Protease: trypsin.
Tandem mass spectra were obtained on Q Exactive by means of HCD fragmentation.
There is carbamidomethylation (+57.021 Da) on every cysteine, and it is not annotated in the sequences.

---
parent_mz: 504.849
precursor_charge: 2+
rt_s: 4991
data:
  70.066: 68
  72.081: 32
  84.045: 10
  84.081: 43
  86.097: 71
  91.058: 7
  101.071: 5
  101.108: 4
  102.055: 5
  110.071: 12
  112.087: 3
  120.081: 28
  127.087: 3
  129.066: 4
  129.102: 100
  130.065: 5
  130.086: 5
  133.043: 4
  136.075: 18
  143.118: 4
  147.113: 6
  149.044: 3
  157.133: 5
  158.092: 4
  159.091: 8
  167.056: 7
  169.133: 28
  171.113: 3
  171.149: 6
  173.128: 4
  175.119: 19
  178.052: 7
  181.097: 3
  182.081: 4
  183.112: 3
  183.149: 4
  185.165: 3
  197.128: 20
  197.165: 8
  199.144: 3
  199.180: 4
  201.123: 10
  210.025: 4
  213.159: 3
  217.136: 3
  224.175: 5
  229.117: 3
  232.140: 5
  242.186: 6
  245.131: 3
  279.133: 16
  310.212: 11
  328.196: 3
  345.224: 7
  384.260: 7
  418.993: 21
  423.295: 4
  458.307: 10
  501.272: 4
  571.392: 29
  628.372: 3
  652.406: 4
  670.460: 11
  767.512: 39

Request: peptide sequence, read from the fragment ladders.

The 2+ precursor ion, m/z 504.849, has neutral mass 1007.683 Da.

Starting from water plus a proton (19.018), the y series reads from the C-terminus:
y1 175.119: +156.101 = R
y2 232.140: +57.021 = G
y3 345.224: +113.084 = L/I
y4 458.307: +113.083 = L/I
y5 571.392: +113.085 = L/I
y6 670.460: +99.068 = V
y7 767.512: +97.052 = P
The whole peptide (MH+) lies 241.18 above the last y ion, matching maybe K + L/I; order not shown

Partial sequence: [gap 241.18]PVLLLGR. L stands for leucine or isoleucine, which have the same mass.

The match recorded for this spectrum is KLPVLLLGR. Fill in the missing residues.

241.18 = KL (calculated 241.179)
Calculated mass 1007.686 Da; observed 1007.683 Da.

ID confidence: 99%
Peaks accounted for: Imm-P 70.07, Imm-V 72.08, Imm-K-NH3 84.08, Imm-L/I 86.10, a1 101.11, Imm-R-NH3 112.09, internal LG-CO 143.12, y1-NH3 158.09, internal PV-CO 169.13, internal LG 171.11, y1 175.12, internal VL-CO 185.17, internal PV 197.13, internal VL 213.16, b2-H2O 224.18, y2 232.14, b2 242.19, internal LPV 310.21, y3-NH3 328.20, y3 345.22, y7 2+ 384.26, internal LPVL 423.30, y4 458.31, y5 571.39, y6 670.46, y7 767.51